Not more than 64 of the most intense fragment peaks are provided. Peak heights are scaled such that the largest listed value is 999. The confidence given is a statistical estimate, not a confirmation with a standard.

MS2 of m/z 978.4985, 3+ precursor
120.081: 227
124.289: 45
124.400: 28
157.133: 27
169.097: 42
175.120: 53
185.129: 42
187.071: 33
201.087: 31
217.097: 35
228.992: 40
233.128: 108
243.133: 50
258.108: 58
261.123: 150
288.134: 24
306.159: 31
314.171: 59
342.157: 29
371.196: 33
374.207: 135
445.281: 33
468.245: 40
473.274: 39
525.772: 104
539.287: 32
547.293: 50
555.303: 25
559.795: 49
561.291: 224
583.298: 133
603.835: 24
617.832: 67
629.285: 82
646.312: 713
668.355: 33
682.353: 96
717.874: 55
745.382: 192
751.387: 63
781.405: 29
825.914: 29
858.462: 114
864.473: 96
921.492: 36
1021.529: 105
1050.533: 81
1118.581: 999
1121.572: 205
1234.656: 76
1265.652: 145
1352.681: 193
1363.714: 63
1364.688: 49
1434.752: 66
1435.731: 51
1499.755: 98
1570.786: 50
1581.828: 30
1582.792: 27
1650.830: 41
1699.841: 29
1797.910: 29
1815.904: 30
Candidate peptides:
* LQHGFPALGEALEAFSFPYLVPGWMR, secure, 99%
Molecular formula: C141H201N33O34S | Monoisotopic mass: 2932.4734 Da | Precursor mass error: +0.1 ppm | Matched intensity: 88% | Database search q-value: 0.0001
Identified fragments: 120.081 = imm F, 157.133 = internal-AL-CO, 169.097 = internal-PA, 175.120 = y1, 185.129 = internal-AL, 187.071 = internal-GE, 201.087 = internal-EA, 233.128 = internal-PY-CO, 243.133 = internal-LE, 258.108 = internal-GEA, 261.123 = internal-PY, 306.159 = y2, 314.171 = internal-EAL, 342.157 = internal-HGF, 374.207 = internal-PYL, 468.245 = internal-PALGE, 473.274 = internal-PYLV, 525.772 = b10^2+, 555.303 = a5, 559.795 = y9^2+, 561.291 = b11^2+, 583.298 = b5, 617.832 = b12^2+, 629.285 = y5-NH3, 646.312 = y5, 682.353 = b13^2+, 717.874 = b14^2+, 745.382 = y6, 751.387 = b7, 825.914 = b16-H2O^2+, 858.462 = y7, 864.473 = b8, 921.492 = b9, 1021.529 = y8, 1050.533 = b10, 1118.581 = y9, 1121.572 = b11, 1234.656 = b12, 1265.652 = y10, 1352.681 = y11, 1499.755 = y12, 1570.786 = y13, 1650.830 = b16-H2O, 1699.841 = y14, 1797.910 = b17-H2O, 1815.904 = b17

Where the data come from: Recorded for this sample: organism: Metallosphaera javensis; material: whole cells; treatment: none (host monoculture). Digested with trypsin. The mass spectrometer used was Orbitrap Exploris 480, with HCD as the fragmentation method.